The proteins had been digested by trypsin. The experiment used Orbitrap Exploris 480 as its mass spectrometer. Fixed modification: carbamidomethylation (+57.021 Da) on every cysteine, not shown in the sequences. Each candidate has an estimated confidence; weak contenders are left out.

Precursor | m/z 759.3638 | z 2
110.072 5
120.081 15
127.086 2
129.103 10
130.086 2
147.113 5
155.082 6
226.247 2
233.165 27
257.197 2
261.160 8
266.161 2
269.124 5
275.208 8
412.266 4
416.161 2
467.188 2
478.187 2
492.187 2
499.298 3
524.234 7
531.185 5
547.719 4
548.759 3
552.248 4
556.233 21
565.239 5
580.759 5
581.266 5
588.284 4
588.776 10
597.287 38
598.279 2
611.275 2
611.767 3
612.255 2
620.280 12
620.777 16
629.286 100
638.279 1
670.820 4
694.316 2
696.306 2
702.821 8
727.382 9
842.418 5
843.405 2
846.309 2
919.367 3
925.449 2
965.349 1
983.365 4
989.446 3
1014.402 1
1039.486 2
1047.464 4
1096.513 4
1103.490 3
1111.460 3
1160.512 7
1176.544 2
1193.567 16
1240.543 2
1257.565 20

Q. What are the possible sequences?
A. IFPGNM(+15.99)DNNSHKK - 99%

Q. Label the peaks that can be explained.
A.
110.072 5 [Imm-H]
120.081 15 [Imm-F]
127.086 2 [internal-PG-CO]
129.103 10 [y_1-H2O]
130.086 2 [y_1-NH3]
147.113 5 [y_1]
155.082 6 [internal-PG]
226.247 2 [?]
233.165 27 [a_2]
257.197 2 [y_2-H2O]
261.160 8 [b_2]
266.161 2 [internal-HK]
269.124 5 [internal-PGN]
275.208 8 [y_2]
412.266 4 [y_3]
416.161 2 [internal-PGNM(+15.99)]
467.188 2 [?]
478.187 2 [?]
492.187 2 [?]
499.298 3 [y_4]
524.234 7 [?]
531.185 5 [internal-PGNM(+15.99)D]
547.719 4 [?]
548.759 3 [y_10-CH4SO++]
552.248 4 [y_9++]
556.233 21 [?]
565.239 5 [?]
580.759 5 [y_10++]
581.266 5 [?]
588.284 4 [?]
588.776 10 [?]
597.287 38 [y_11-CH4SO++]
598.279 2 [?]
611.275 2 [?]
611.767 3 [?]
612.255 2 [?]
620.280 12 [y_11-H2O++]
620.777 16 [y_11-NH3++]
629.286 100 [y_11++]
638.279 1 [?]
670.820 4 [y_12-CH4SO++]
694.316 2 [?]
696.306 2 [?]
702.821 8 [y_12++]
727.382 9 [y_6]
842.418 5 [y_7]
843.405 2 [?]
846.309 2 [?]
919.367 3 [?]
925.449 2 [y_8-CH4SO]
965.349 1 [?]
983.365 4 [?]
989.446 3 [y_8]
1014.402 1 [?]
1039.486 2 [y_9-CH4SO]
1047.464 4 [?]
1096.513 4 [y_10-CH4SO]
1103.490 3 [y_9]
1111.460 3 [?]
1160.512 7 [y_10]
1176.544 2 [?]
1193.567 16 [y_11-CH4SO]
1240.543 2 [y_11-NH3]
1257.565 20 [y_11]

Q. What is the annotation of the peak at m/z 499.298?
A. m/z 499.298 represents y_4, namely the last 4 residues (SHKK), charge 1+.

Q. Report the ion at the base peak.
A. At m/z 629.286 the ion is y_11++, which denotes the last 11 residues (PGNMDNNSHKK), charge 2+.